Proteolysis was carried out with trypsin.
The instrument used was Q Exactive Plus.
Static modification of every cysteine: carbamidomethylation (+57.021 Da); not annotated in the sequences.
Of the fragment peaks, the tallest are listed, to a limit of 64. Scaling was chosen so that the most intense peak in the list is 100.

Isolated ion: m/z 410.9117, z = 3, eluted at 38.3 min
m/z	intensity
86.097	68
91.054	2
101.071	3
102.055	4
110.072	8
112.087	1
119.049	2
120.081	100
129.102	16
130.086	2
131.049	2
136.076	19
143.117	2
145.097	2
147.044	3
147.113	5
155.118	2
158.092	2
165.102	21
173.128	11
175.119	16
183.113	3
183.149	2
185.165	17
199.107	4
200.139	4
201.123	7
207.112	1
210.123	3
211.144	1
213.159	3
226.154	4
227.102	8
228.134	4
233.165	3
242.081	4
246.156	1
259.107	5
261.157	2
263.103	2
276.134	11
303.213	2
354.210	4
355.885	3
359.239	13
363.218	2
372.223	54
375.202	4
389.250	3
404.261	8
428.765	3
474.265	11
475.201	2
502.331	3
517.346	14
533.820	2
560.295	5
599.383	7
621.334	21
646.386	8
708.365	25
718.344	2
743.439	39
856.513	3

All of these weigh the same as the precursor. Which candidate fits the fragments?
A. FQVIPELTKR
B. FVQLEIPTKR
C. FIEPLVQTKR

Result: A, FQVIPELTKR.

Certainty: 0.99
Peaks accounted for: 86.097 immonium L/I | 101.071 immonium Q | 102.055 immonium E | 112.087 immonium R-NH3 | 120.081 immonium F | 158.092 y1-NH3 | 175.119 y1 | 183.149 internal IP-CO | 185.165 internal VI-CO | 199.107 internal PE-CO | 200.139 internal QV-CO | 211.144 internal IP | 213.159 internal VI | 227.102 internal PE | 228.134 internal QV | 259.107 b2-NH3 | 276.134 b2 | 303.213 y2 | 363.218 y6-H2O 2+ | 372.223 y6 2+ | 375.202 b3 | 404.261 y3 | 428.765 y7 2+ | 517.346 y4 | 533.820 y9-NH3 2+ | 646.386 y5 | 743.439 y6